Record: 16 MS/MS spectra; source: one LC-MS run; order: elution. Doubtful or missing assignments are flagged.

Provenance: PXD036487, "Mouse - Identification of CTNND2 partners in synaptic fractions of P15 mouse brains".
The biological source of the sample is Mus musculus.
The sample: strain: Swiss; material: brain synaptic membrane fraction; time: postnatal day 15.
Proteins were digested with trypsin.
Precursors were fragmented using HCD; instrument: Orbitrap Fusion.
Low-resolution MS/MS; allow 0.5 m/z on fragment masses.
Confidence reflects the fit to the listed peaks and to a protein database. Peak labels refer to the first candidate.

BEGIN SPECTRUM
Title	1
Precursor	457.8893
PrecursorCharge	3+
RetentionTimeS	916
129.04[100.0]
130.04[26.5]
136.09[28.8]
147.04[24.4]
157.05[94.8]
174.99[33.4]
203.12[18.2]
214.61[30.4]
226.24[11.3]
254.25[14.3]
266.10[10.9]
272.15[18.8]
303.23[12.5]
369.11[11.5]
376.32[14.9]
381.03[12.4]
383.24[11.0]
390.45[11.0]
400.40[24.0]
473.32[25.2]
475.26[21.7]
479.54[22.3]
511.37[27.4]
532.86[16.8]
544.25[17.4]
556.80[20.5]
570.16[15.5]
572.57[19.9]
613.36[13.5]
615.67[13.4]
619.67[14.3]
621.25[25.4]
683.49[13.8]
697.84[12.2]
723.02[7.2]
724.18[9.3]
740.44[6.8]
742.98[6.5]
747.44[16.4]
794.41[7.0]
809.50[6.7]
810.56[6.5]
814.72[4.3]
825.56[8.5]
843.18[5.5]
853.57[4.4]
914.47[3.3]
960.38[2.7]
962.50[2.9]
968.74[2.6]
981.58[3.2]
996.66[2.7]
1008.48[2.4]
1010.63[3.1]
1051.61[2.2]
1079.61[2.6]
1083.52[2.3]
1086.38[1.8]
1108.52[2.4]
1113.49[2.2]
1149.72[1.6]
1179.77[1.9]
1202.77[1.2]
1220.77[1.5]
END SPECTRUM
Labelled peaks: nothing assigned
Top candidate: no confident match

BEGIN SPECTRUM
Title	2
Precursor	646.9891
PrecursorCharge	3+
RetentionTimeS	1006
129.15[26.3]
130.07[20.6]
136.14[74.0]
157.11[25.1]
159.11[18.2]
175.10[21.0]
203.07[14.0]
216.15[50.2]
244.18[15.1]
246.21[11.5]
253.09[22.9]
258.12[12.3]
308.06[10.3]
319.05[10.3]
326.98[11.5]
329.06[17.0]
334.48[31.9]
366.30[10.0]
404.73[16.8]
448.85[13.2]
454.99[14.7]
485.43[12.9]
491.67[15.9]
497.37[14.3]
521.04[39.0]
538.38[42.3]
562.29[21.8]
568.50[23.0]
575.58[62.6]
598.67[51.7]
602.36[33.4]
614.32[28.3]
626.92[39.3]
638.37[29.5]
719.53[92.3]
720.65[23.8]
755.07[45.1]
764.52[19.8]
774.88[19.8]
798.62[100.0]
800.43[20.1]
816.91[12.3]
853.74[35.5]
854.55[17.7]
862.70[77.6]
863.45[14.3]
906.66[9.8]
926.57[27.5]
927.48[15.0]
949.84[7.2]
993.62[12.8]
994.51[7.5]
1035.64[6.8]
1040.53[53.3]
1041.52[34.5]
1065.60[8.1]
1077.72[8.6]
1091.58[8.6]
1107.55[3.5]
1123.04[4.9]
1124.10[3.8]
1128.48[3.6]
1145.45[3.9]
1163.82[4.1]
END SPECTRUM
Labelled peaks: nothing assigned
Top candidate: no confident match

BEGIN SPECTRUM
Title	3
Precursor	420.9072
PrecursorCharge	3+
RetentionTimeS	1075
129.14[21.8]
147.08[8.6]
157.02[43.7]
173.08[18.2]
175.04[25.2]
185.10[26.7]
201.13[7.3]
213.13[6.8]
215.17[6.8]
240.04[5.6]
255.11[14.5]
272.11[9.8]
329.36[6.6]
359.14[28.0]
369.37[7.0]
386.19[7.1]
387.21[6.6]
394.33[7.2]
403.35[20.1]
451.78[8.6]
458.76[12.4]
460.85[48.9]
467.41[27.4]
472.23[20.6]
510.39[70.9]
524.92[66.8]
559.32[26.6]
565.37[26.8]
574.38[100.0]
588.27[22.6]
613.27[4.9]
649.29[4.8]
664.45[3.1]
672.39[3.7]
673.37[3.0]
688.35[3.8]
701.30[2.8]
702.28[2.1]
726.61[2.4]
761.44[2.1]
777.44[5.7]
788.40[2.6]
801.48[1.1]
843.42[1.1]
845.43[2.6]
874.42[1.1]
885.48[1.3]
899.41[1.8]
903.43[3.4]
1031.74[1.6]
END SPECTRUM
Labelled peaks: nothing assigned
Top candidate: no peptide assigned

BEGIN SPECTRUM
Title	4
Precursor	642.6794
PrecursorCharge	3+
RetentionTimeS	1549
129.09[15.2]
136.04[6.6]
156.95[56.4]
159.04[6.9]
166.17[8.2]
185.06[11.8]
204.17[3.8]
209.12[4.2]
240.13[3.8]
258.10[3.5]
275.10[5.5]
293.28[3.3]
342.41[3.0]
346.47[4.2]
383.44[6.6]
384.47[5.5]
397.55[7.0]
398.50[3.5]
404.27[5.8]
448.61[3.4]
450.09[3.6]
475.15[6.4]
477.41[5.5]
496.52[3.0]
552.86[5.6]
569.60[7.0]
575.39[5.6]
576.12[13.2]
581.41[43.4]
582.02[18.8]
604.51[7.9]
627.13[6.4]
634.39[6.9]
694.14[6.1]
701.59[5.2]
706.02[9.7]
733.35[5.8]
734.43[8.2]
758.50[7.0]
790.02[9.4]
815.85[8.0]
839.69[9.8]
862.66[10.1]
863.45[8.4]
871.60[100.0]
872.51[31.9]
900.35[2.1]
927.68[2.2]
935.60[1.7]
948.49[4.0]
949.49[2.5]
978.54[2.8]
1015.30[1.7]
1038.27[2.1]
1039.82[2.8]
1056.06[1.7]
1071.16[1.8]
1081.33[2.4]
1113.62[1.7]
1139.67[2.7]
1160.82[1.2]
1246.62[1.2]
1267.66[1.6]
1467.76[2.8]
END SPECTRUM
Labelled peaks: [(275.10, "y2"), (404.27, "y3"), (475.15, "y4"), (733.35, "y6"), (948.49, "y8"), (1246.62, "y11"), (758.50, "y13++"), (871.60, "y15++"), (581.41, "y15+++"), (185.06, "b2"), (978.54, "b9"), (129.09, "y1-H2O"), (258.10, "y2-NH3"), (862.66, "y15-H2O++"), (156.95, "a2"), (949.49, "y8 isotope")]
Top candidate: ALPERIGLQSQEEAEKK, high

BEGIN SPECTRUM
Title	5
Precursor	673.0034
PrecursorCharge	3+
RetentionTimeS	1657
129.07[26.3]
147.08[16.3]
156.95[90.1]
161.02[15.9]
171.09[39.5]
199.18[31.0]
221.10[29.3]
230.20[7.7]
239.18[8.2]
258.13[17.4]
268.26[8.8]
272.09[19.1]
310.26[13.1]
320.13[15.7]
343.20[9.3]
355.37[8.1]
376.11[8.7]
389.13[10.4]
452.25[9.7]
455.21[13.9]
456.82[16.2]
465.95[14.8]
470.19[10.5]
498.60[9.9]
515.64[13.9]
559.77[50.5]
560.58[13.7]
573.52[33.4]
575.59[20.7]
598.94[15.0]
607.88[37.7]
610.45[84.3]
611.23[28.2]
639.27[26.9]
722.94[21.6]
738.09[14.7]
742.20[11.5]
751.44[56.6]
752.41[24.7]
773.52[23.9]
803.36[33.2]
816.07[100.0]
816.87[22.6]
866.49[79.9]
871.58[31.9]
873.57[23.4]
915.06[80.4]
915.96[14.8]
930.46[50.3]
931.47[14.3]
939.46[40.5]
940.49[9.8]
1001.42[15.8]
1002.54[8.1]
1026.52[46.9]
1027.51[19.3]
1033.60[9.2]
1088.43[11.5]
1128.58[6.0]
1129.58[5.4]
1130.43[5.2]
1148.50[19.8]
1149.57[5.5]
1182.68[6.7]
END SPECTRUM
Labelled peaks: [(230.20, "y3++"), (930.46, "y7"), (465.95, "y7++"), (573.52, "y9++"), (722.94, "y12++"), (751.44, "y13++"), (816.07, "y14++"), (866.49, "y15++"), (915.06, "y16++"), (610.45, "y16+++"), (1128.58, "y9-NH3"), (171.09, "b2-H2O"), (268.26, "b3-H2O"), (258.13, "a3"), (931.47, "y7 isotope"), (1129.58, "y9-NH3 isotope")]
Top candidate: TSPTEGLADNTNDLEKRR, fairly high

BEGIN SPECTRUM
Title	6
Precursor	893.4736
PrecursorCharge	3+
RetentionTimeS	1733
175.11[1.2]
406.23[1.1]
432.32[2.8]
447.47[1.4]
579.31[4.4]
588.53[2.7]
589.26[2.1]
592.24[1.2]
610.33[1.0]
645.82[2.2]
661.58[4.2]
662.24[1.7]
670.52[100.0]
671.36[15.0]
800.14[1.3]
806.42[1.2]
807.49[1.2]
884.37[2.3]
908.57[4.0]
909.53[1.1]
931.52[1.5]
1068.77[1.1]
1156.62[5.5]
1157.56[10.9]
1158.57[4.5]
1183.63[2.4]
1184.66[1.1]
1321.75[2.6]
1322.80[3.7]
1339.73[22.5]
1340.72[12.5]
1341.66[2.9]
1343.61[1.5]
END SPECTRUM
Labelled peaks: nothing assigned
Top candidate: unidentified

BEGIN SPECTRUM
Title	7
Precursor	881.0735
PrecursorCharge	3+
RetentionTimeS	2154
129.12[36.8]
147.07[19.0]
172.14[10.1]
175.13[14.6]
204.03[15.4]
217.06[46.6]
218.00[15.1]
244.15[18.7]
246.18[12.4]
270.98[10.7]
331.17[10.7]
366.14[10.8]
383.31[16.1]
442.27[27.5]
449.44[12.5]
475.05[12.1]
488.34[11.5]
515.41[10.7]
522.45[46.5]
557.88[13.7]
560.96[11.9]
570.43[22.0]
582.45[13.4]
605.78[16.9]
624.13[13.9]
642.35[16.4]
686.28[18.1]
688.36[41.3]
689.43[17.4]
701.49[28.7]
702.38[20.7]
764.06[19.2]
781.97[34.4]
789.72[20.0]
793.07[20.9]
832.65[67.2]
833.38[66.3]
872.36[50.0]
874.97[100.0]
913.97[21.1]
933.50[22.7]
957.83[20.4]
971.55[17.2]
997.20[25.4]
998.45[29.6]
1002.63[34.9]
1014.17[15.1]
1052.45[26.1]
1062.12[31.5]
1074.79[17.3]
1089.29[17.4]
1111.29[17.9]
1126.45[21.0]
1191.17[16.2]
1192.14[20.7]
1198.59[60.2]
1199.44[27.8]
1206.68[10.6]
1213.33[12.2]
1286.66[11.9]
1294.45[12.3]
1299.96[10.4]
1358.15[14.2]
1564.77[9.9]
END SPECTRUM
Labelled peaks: nothing assigned
Top candidate: no confident match

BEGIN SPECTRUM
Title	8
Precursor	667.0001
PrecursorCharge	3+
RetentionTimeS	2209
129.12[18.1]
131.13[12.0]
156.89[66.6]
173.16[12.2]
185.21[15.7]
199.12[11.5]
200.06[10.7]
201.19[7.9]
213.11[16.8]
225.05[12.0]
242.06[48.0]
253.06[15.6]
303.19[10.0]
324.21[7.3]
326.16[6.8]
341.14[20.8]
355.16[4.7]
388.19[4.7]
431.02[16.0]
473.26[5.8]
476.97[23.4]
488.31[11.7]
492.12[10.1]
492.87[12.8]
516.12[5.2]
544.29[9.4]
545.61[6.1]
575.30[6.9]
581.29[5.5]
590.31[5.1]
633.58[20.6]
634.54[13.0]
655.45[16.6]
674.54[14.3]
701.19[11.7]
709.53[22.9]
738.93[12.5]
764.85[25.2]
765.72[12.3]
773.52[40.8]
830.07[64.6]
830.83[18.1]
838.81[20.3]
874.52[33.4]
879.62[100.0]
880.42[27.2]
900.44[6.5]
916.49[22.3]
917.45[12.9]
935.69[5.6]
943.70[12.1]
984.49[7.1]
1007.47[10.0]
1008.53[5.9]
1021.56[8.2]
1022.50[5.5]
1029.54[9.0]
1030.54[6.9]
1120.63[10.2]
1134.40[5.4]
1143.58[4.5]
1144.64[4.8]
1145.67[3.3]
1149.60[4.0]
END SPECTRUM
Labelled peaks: [(488.31, "y8++"), (545.61, "y9++"), (581.29, "y10++"), (709.53, "y12++"), (473.26, "y12+++"), (773.52, "y13++"), (516.12, "y13+++"), (830.07, "y14++"), (879.62, "y15++"), (943.70, "y16++"), (242.06, "b2"), (341.14, "b3"), (156.89, "y1-H2O"), (225.05, "b2-NH3"), (324.21, "b3-NH3")]
Top candidate: IQVLQQQADDAEERAER, high

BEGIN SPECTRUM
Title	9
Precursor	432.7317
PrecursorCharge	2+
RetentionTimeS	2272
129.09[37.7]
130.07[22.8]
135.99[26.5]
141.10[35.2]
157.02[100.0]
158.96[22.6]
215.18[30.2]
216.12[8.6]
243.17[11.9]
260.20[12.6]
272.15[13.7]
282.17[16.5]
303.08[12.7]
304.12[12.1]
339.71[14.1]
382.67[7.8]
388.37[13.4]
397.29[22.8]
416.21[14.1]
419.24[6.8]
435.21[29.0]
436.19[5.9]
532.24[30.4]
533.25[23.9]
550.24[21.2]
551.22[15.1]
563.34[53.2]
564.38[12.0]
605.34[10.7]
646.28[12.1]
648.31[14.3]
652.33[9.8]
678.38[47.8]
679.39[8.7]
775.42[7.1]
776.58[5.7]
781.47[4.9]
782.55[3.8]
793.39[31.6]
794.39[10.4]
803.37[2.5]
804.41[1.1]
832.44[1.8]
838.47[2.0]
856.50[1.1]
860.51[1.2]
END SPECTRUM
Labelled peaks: nothing assigned
Top candidate: no confident match

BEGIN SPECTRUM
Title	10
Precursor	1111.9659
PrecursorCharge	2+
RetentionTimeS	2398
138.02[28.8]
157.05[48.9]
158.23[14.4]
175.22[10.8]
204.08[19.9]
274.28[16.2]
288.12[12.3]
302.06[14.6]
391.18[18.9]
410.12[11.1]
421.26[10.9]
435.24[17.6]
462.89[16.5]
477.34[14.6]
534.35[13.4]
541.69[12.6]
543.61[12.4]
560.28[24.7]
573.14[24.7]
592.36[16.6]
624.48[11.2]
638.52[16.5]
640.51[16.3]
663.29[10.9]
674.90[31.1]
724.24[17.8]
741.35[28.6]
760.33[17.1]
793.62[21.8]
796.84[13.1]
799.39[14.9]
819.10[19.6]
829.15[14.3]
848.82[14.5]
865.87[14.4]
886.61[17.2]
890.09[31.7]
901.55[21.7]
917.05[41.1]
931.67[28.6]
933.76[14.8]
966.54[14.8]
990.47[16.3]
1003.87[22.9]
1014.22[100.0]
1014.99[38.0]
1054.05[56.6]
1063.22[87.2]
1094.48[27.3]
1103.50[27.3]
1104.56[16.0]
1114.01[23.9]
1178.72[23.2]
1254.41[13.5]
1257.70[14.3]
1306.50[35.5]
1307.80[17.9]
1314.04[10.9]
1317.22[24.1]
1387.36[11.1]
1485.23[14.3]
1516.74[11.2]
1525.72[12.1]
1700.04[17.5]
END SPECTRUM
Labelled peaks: nothing assigned
Top candidate: not identified

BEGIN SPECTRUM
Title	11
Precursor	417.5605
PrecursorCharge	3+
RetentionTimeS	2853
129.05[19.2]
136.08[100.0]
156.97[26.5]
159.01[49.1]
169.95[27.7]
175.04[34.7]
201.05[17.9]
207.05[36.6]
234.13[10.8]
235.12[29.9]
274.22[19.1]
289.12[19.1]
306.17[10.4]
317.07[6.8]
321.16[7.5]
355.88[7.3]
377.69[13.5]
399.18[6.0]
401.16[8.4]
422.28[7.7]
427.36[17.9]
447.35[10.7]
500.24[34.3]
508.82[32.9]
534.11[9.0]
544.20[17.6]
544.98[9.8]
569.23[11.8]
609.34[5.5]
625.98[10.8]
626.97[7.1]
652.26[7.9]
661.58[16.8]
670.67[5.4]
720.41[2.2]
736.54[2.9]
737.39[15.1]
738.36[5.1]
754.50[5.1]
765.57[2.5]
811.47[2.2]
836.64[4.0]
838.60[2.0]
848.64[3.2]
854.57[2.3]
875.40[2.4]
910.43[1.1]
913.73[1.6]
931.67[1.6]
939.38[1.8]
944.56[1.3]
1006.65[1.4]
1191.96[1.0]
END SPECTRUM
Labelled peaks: [(175.04, "y1"), (321.16, "y4++"), (754.50, "y5"), (377.69, "y5++"), (427.36, "y6++"), (508.82, "y7++"), (544.20, "y8++"), (235.12, "b2"), (737.39, "y5-NH3"), (207.05, "a2"), (136.08, "immonium Y"), (738.36, "y5-NH3 isotope")]
Top candidate: YAYVLFYRR, fairly high

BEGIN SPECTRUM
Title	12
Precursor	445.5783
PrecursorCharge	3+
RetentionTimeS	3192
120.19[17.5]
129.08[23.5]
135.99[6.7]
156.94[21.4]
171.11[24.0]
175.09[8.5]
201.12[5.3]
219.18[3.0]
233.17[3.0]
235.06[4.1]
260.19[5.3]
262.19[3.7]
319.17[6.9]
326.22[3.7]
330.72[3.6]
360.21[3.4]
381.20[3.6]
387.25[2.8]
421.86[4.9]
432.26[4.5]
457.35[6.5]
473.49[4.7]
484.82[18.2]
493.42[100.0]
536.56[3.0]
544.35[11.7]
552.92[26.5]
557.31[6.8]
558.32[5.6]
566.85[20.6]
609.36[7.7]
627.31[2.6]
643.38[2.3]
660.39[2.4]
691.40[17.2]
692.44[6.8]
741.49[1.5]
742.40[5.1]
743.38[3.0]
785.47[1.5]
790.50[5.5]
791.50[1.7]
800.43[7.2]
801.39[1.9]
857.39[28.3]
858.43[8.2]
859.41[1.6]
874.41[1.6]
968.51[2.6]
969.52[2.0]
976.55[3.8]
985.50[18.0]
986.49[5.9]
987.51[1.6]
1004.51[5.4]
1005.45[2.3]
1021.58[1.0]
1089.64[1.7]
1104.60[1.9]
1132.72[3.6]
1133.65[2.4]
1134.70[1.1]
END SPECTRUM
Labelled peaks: [(473.49, "y8++"), (660.39, "b6"), (330.72, "b6++"), (985.50, "b9"), (493.42, "b9++"), (1132.72, "b10"), (968.51, "b9-NH3"), (120.19, "immonium F"), (969.52, "b9-NH3 isotope"), (986.49, "b9 isotope"), (1133.65, "b10 isotope")]
Top candidate: KGGFNRPLDFIA, medium

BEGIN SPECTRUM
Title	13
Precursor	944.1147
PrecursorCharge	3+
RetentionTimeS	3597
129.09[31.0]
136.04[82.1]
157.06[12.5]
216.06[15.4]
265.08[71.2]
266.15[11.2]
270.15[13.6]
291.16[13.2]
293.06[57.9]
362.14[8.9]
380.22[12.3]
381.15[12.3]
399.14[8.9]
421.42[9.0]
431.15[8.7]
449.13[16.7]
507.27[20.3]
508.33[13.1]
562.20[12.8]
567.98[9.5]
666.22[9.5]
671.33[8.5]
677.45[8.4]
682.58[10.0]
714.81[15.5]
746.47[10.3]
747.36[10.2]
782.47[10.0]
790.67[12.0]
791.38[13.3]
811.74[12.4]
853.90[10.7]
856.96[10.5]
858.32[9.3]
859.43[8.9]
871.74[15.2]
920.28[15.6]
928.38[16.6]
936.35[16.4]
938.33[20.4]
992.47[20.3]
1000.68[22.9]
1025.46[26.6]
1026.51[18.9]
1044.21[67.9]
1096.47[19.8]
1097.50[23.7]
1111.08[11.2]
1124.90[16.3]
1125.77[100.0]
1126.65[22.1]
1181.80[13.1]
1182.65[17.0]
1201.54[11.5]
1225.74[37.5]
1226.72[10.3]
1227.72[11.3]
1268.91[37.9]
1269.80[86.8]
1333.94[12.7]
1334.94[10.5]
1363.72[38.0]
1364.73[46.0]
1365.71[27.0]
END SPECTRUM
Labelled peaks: nothing assigned
Top candidate: no reliable match

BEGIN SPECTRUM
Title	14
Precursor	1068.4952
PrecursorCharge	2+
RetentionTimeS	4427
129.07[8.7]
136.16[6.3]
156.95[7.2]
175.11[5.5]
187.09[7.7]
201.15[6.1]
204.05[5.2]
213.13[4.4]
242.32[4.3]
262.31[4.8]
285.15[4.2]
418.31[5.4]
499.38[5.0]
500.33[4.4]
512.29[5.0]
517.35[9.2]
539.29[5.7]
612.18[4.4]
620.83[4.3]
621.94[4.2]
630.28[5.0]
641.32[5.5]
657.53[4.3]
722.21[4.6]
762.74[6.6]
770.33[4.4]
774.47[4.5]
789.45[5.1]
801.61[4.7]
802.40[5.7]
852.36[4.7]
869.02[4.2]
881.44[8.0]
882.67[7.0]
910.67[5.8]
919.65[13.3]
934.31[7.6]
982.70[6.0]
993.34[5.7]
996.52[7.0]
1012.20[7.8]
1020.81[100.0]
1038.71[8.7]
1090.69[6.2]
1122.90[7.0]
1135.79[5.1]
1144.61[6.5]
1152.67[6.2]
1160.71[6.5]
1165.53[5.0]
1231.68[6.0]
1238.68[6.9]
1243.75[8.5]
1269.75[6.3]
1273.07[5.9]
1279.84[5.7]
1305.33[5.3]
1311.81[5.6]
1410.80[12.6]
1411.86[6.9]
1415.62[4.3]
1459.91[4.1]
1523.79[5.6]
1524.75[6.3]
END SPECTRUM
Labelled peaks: nothing assigned
Top candidate: unidentified

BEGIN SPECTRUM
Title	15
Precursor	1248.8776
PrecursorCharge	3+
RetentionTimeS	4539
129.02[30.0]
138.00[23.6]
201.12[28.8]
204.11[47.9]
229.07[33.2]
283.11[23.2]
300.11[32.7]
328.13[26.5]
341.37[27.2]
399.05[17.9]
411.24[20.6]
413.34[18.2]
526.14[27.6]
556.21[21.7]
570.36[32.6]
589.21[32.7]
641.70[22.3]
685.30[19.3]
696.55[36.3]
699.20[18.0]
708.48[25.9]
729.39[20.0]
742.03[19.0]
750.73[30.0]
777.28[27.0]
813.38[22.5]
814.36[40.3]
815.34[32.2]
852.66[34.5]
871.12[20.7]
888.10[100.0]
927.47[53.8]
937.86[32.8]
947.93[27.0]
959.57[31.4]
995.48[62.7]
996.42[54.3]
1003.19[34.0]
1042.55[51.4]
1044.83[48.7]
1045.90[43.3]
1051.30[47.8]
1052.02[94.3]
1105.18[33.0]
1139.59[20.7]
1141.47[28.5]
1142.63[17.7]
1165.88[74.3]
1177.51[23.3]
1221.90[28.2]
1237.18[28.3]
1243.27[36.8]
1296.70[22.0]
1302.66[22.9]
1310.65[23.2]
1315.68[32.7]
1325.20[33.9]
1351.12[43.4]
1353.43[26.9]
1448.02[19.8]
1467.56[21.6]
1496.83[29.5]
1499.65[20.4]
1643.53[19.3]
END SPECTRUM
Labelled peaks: nothing assigned
Top candidate: unidentified

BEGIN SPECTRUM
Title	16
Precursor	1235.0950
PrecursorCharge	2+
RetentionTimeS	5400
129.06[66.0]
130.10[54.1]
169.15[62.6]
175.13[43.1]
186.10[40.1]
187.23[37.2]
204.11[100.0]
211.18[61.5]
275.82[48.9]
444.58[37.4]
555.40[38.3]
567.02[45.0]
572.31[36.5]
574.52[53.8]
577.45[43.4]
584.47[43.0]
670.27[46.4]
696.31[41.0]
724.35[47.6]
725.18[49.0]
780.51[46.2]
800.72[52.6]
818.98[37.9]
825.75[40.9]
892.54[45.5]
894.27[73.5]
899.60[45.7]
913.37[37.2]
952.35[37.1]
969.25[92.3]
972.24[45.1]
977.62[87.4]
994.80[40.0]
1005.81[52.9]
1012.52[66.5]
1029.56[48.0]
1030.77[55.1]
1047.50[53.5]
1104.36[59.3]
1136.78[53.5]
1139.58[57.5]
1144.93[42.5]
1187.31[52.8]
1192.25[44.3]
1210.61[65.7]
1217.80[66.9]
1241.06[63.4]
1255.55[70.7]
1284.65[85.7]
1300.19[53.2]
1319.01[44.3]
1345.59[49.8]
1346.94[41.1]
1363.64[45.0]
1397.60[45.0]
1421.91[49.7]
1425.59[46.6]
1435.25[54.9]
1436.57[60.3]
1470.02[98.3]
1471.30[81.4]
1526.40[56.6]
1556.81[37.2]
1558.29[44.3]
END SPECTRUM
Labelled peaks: nothing assigned
Top candidate: none found